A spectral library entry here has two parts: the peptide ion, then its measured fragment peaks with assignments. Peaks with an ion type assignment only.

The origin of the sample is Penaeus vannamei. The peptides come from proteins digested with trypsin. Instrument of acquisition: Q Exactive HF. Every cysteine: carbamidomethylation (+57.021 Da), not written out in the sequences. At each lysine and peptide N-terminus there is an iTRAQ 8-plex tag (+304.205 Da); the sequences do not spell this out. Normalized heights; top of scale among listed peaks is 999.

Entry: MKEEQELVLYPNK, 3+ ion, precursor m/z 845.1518
101.071 68 imm Q
136.076 383 imm Y
331.709 176 y3 2+
413.242 66 y4 2+
434.780 65 b2 2+
436.249 99 b1
451.315 712 y1
499.301 66 b3 2+
563.821 117 b4 2+
565.362 156 y2
627.851 188 b5 2+
662.412 972 y3
692.371 999 b6 2+
748.914 989 b7 2+
798.450 828 b8 2+
825.478 343 y4
854.990 259 b9 2+
938.565 168 y5
Certainty: 99%